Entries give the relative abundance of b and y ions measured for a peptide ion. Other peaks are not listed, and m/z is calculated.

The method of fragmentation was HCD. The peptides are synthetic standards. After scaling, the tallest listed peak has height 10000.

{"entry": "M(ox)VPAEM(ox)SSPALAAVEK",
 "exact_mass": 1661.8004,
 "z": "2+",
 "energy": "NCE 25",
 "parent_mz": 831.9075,
 "data": [[1416.704, 1000, "y14+"], [1319.651, 100, "y13+"], [1248.614, 200, "y12+"], [1119.571, 300, "y11+"], [972.536, 300, "y10+"], [885.504, 200, "y9+"], [798.472, 300, "y8+"], [708.856, 10000, "y14++"], [517.298, 100, "y5+"], [446.261, 100, "y4+"], [375.224, 100, "y3+"], [276.155, 100, "y2+"], [247.111, 500, "b2+"]]}

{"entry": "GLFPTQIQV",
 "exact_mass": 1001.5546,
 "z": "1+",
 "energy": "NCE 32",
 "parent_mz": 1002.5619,
 "data": [[885.483, 700, "b8+"], [832.456, 3101, "y7+"], [757.424, 2900, "b7+"], [685.388, 10000, "y6+"], [644.340, 3301, "b6+"], [588.335, 400, "y5+"], [516.282, 500, "b5+"], [487.287, 800, "y4+"], [415.234, 700, "b4+"], [359.229, 1000, "y3+"], [318.181, 2300, "b3+"], [246.145, 2400, "y2+"], [171.113, 1500, "b2+"]]}

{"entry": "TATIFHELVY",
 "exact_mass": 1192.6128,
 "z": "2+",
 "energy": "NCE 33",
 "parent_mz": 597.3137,
 "data": [[1092.572, 100, "y9+"], [1021.535, 1100, "y8+"], [1012.546, 2300, "b9+"], [920.488, 300, "y7+"], [913.478, 7500, "b8+"], [807.404, 800, "y6+"], [800.394, 6602, "b7+"], [671.351, 1600, "b6+"], [660.335, 800, "y5+"], [534.292, 200, "b5+"], [457.243, 100, "b8++"], [400.701, 1000, "b7++"], [387.224, 300, "b4+"], [281.150, 2300, "y2+"], [274.140, 1300, "b3+"], [182.081, 10000, "y1+"], [173.092, 5000, "b2+"]]}

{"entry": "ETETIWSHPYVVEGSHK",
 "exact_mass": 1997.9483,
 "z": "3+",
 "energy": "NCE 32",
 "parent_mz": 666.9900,
 "data": [[1425.691, 300, "y12+"], [1239.612, 800, "y11+"], [1152.580, 600, "y10+"], [1015.521, 10000, "y9+"], [935.460, 400, "y16++"], [918.468, 1100, "y8+"], [884.936, 1700, "y15++"], [820.415, 3201, "y14++"], [769.891, 3501, "y13++"], [755.405, 1200, "y7+"], [713.349, 8999, "y12++"], [656.336, 1801, "y6+"], [620.309, 2400, "y11++"], [576.793, 3401, "y10++"], [557.268, 1600, "y5+"], [508.264, 1700, "y9++"], [461.188, 300, "b4+"], [428.225, 1700, "y4+"], [371.204, 300, "y3+"], [360.140, 200, "b3+"], [328.672, 100, "y6++"], [284.172, 1000, "y2+"], [231.098, 2700, "b2+"], [147.113, 700, "y1+"]]}

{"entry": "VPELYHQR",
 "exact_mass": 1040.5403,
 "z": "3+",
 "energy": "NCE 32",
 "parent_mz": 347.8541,
 "data": [[845.426, 7202, "y6+"], [716.384, 7500, "y5+"], [603.300, 8799, "y4+"], [440.236, 6299, "y3+"], [423.217, 2700, "y6++"], [358.696, 900, "y5++"], [303.178, 6499, "y2+"], [302.154, 1899, "y4++"], [220.622, 2400, "y3++"], [197.128, 1100, "b2+"], [175.119, 10000, "y1+"]]}

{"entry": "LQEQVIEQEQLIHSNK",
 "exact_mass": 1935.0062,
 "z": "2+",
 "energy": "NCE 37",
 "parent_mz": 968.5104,
 "data": [[1338.701, 2200, "y11+"], [1225.617, 2200, "y10+"], [1096.575, 400, "y9+"], [968.516, 2600, "y8+"], [711.415, 1400, "y6+"], [598.331, 3101, "y5+"], [499.251, 1700, "b4+"], [485.247, 10000, "y4+"], [371.193, 3601, "b3+"], [348.188, 2900, "y3+"], [261.156, 1300, "y2+"], [242.150, 7798, "b2+"], [147.113, 1500, "y1+"]]}

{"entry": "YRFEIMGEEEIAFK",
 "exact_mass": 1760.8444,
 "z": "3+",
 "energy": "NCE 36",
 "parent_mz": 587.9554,
 "data": [[1053.492, 400, "y9+"], [1026.471, 700, "b8+"], [922.452, 2300, "y8+"], [897.429, 1400, "b7+"], [865.430, 600, "y7+"], [840.407, 1400, "b6+"], [736.388, 1600, "y6+"], [709.367, 5400, "b5+"], [607.345, 1100, "y5+"], [596.283, 10000, "b4+"], [478.302, 1100, "y4+"], [365.218, 2900, "y3+"], [320.172, 600, "b2+"], [294.181, 1899, "y2+"], [147.113, 2400, "y1+"]]}

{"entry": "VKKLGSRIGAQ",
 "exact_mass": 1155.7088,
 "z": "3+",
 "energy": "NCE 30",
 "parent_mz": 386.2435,
 "data": [[929.553, 1451, "y9+"], [801.458, 5645, "y8+"], [688.374, 3872, "y7+"], [631.352, 968, "y6+"], [544.320, 484, "y5+"], [529.327, 6450, "y10++"], [505.827, 10000, "b10++"], [470.309, 5161, "b9++"], [469.350, 806, "b4+"], [465.280, 3225, "y9++"], [441.798, 484, "b8++"], [385.256, 1451, "b7++"], [356.266, 645, "b3+"], [228.171, 3225, "b2+"], [218.114, 1290, "y2+"], [147.076, 8872, "y1+"]]}

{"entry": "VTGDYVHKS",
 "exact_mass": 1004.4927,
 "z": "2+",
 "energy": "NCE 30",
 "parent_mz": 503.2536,
 "data": [[906.432, 6401, "y8+"], [805.384, 10000, "y7+"], [772.362, 300, "b7+"], [748.362, 900, "y6+"], [635.304, 200, "b6+"], [633.336, 1600, "y5+"], [536.235, 400, "b5+"], [470.272, 800, "y4+"], [453.719, 6401, "y8++"], [403.196, 1700, "y7++"], [374.685, 200, "y6++"], [373.172, 600, "b4+"], [371.204, 3201, "y3+"], [317.171, 300, "y5++"], [234.145, 1700, "y2+"], [201.123, 5200, "b2+"], [106.050, 200, "y1+"]]}

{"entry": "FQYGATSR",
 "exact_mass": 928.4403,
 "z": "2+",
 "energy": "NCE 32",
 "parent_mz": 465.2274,
 "data": [[782.379, 600, "y7+"], [654.321, 10000, "y6+"], [491.257, 3501, "y5+"], [439.198, 100, "b3+"], [434.236, 400, "y4+"], [363.199, 500, "y3+"], [276.134, 2400, "b2+"], [262.151, 200, "y2+"], [175.119, 400, "y1+"]]}

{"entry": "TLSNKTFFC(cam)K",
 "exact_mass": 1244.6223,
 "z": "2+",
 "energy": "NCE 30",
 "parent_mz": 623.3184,
 "data": [[1144.582, 300, "y9+"], [1099.524, 300, "b9+"], [1031.498, 10000, "y8+"], [944.466, 1700, "y7+"], [939.493, 700, "b8+"], [830.423, 1600, "y6+"], [792.425, 500, "b7+"], [702.328, 3999, "y5+"], [645.357, 600, "b6+"], [601.280, 1899, "y4+"], [572.795, 2000, "y9++"], [544.309, 300, "b5+"], [516.253, 6099, "y8++"], [472.737, 600, "y7++"], [454.212, 1899, "y3+"], [416.214, 200, "b4+"], [415.715, 300, "y6++"], [307.143, 3501, "y2+"], [302.171, 600, "b3+"], [215.139, 4500, "b2+"], [147.113, 1500, "y1+"]]}

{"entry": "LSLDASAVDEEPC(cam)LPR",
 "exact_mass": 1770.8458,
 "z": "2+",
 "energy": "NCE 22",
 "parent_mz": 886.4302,
 "data": [[1500.689, 1899, "b14+"], [1458.653, 1100, "y13+"], [1387.605, 400, "b13+"], [1343.626, 1600, "y12+"], [1272.589, 4800, "y11+"], [1185.557, 3899, "y10+"], [1130.521, 3401, "b11+"], [1114.520, 7100, "y9+"], [1015.451, 10000, "y8+"], [1001.479, 900, "b10+"], [900.424, 2500, "y7+"], [872.436, 1000, "b9+"], [829.888, 300, "y15++"], [786.372, 1600, "y14++"], [771.382, 2700, "y6+"], [757.409, 2400, "b8+"], [729.830, 400, "y13++"], [672.317, 300, "y12++"], [658.341, 2000, "b7+"], [642.339, 10000, "y5+"], [587.304, 900, "b6+"], [500.271, 1200, "b5+"], [429.234, 1400, "b4+"], [385.256, 600, "y3+"], [272.172, 4500, "y2+"], [201.123, 700, "b2+"], [175.119, 100, "y1+"]]}

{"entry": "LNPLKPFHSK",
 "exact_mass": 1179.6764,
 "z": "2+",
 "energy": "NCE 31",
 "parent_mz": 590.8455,
 "data": [[953.557, 5200, "y8+"], [947.546, 200, "b8+"], [856.504, 800, "y7+"], [743.420, 2600, "y6+"], [615.325, 5898, "y5+"], [534.303, 1700, "y9++"], [518.272, 200, "y4+"], [477.282, 10000, "y8++"], [438.271, 200, "b4+"], [372.214, 400, "y6++"], [371.204, 700, "y3+"], [325.187, 600, "b3+"], [234.145, 1000, "y2+"], [228.134, 2900, "b2+"], [147.113, 600, "y1+"]]}

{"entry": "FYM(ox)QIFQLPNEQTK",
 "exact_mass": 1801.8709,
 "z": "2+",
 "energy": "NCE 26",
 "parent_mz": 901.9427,
 "data": [[1492.746, 200, "y12+"], [1345.711, 1000, "y11+"], [1217.652, 1600, "y10+"], [1104.568, 7500, "y9+"], [1087.528, 1600, "b8+"], [974.444, 800, "b7+"], [957.500, 2000, "y8+"], [846.385, 800, "b6+"], [829.441, 3601, "y7+"], [828.409, 300, "y13++"], [746.877, 1200, "y12++"], [716.357, 10000, "y6+"], [699.317, 3000, "b5+"], [619.305, 400, "y5+"], [586.233, 2600, "b4+"], [505.262, 300, "y4+"], [458.174, 1500, "b3+"], [376.219, 500, "y3+"], [311.139, 400, "b2+"], [248.160, 500, "y2+"], [147.113, 200, "y1+"]]}